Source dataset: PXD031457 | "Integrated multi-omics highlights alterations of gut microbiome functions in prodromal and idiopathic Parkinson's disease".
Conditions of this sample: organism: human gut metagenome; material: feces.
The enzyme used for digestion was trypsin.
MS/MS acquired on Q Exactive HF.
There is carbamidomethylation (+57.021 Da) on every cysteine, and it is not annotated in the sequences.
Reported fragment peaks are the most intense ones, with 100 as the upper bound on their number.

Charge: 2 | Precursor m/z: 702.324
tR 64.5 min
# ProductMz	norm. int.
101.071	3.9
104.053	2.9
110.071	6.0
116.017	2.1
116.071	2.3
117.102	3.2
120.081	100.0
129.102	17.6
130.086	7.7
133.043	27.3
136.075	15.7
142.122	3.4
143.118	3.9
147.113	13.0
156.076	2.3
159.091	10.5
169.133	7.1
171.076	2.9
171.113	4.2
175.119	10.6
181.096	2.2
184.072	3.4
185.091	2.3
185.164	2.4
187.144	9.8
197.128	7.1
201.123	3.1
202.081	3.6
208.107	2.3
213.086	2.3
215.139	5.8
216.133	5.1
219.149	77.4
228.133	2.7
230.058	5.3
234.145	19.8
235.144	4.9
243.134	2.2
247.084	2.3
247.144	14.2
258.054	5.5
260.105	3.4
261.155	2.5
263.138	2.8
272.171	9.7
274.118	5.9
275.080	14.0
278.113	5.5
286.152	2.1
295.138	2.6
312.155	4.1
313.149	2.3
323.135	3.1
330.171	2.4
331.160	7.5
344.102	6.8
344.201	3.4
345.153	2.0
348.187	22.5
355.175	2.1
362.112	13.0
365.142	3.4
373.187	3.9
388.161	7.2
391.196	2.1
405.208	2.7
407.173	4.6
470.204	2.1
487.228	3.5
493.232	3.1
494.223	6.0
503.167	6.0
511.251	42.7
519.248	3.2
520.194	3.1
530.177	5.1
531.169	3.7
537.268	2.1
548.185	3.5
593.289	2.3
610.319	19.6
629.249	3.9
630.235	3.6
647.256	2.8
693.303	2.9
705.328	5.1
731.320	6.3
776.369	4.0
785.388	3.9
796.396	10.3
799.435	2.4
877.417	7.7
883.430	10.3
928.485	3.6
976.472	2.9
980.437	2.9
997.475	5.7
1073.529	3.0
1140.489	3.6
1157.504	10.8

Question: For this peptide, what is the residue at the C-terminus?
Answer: That is lysine (K).

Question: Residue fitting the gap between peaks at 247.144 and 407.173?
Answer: Subtraction gives 160.029, which matches the residue mass of cysteine (C) with carbamidomethylation (160.031).

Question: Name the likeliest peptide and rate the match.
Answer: FVCNSWVYNSK
Conf.: confident

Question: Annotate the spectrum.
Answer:
120.08 → imm(F)
129.10 → y1-H2O+
130.09 → y1-NH3+
133.04 → imm(C(cam))
136.08 → imm(Y)
147.11 → y1+
159.09 → imm(W)
184.07 → int. NS-H2O
202.08 → int. NS
216.13 → y2-H2O+
219.15 → a2+
234.15 → y2+
235.14 → int. VY-CO
247.08 → int. CN-CO
247.14 → b2+
260.11 → int. VC
263.14 → int. VY
274.12 → int. SW
275.08 → int. CN
278.11 → int. YN
286.15 → int. WV
331.16 → y3-NH3+
344.10 → int. CNS-H2O
348.19 → y3+
355.18 → int. SWV-H2O
362.11 → int. CNS
373.19 → int. SWV
388.16 → int. NSW
407.17 → b3+
487.23 → int. NSWV
494.22 → y4-NH3+
511.25 → y4+
593.29 → y5-NH3+
610.32 → y5+
796.40 → y6+
883.43 → y7+
980.44 → y8-NH3+
997.48 → y8+
1157.50 → y9+